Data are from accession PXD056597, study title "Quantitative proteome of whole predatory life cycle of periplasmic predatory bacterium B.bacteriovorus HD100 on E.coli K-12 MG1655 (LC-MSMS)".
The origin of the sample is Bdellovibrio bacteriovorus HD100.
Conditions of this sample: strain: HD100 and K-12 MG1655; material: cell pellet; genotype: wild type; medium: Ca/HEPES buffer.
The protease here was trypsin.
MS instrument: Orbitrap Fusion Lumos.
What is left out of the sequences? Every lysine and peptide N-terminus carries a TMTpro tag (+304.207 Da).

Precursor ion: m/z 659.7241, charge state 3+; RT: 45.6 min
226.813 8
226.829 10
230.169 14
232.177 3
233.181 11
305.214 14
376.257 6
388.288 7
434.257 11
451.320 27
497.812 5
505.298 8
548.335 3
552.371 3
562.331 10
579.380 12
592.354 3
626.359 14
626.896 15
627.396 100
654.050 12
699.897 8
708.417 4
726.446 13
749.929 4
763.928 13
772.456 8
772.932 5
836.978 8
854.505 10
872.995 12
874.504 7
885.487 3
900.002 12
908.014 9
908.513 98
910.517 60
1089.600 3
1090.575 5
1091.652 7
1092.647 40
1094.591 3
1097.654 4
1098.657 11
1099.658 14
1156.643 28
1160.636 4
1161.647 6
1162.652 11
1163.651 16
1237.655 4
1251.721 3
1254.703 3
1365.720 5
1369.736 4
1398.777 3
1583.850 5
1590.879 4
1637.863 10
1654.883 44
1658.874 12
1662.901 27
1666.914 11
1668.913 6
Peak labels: intact tag 305.214, b1 434.257, y1 451.320, b3^2+ 497.812, b4^2+ 562.331, y2 579.380, b5^2+ 626.359, precursor-17^3+ 654.050, b6^2+ 699.897, y3 726.446, b7^2+ 763.928, y7^2+ 772.456, y4 854.505, b5 1251.721, b6 1398.777
Proposed peptide: EQKEQFQK - confident, 99%
Mods: only the fixed ones; Bonds covered: 6 of 7; Protein: Coiled coil domain-containing protein (Bd3498, Q6MHP2); Position in protein: 42-49; Protein's organism: Bdellovibrio bacteriovorus